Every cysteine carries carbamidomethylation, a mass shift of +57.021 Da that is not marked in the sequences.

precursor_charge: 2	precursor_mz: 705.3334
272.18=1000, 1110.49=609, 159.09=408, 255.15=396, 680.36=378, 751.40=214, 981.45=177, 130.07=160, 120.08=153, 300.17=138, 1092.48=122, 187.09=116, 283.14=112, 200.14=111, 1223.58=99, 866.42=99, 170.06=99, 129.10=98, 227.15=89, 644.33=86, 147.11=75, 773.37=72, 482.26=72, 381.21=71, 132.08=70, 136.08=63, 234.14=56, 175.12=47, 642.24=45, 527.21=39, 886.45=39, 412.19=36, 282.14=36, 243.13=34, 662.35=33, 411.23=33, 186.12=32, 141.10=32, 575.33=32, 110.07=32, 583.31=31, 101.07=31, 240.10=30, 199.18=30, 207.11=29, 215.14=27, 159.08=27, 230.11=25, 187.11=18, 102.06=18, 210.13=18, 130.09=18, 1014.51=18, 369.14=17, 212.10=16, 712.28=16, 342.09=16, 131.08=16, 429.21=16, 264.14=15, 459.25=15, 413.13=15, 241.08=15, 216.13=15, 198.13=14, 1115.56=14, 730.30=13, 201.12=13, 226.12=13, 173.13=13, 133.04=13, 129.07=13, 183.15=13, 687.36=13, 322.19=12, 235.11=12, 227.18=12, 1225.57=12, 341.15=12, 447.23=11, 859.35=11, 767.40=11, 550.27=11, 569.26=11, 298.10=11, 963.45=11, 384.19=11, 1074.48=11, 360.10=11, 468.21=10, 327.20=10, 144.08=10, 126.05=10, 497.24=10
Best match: WIEDDAPTTFSK
Chance of being right: 99%
Formula: C64H92N14O22 | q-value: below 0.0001 | From protein: Leukotriene A(4) hydrolase (A0A7M7G9D0) | Taxon: Nasonia vitripennis
Identified fragments: immonium E = 102.06; immonium F = 120.08; y1-H2O = 129.10; y1-NH3 = 130.09; y1 = 147.11; immonium W = 159.09; internal-FS-CO = 207.11; internal-IE-CO = 215.14; y2-H2O = 216.13; y2 = 234.14; internal-FS = 235.11; internal-IE = 243.13; a2 = 272.18; b2 = 300.17; internal-EDD-H2O = 342.09; internal-EDD = 360.10; y3 = 381.21; b3 = 429.21; y4 = 482.26; y5 = 583.31; y6-H2O = 662.35; y6 = 680.36; b6 = 730.30; y7 = 751.40; y8 = 866.42; y9-H2O = 963.45; y9 = 981.45; y10-H2O = 1092.48; y10 = 1110.49; y11 = 1223.58

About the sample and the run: Sample origin: Nasonia vitripennis. The digesting enzyme was trypsin. MS instrument: Q Exactive HF.